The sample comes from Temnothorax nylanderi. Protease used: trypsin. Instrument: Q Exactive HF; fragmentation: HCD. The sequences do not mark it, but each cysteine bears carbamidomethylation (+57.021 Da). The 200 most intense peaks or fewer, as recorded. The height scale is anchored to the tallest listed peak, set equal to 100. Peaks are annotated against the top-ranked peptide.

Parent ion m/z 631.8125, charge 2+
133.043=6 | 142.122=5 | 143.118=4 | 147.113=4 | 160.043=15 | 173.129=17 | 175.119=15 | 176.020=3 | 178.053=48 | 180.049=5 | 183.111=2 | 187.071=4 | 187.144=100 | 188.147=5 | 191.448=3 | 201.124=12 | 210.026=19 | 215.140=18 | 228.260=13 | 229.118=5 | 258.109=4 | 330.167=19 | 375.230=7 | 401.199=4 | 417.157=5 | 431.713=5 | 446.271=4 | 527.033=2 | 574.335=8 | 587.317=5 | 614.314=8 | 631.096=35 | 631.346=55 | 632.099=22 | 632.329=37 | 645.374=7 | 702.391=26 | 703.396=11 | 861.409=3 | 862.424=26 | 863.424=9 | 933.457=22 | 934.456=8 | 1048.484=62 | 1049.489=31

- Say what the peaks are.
  immonium C(cam) = 133.043; internal SI-CO = 173.129; y1 = 175.119; internal DA = 187.071; a2 = 187.144; a2 M+1 = 188.147; internal SI = 201.124; b2 = 215.140; internal ID = 229.118; b3 = 330.167; y3 = 375.230; b4 = 401.199; internal CGAQ = 417.157; y8^2+ = 431.713; y4 = 446.271; y5 = 574.335; y6 = 645.374; y7 = 702.391; y7 M+1 = 703.396; y8 = 862.424; y8 M+1 = 863.424; y9 = 933.457; y9 M+1 = 934.456; y10 = 1048.484; y10 M+1 = 1049.489

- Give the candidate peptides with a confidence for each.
  TIDACGAQASIR (0.99)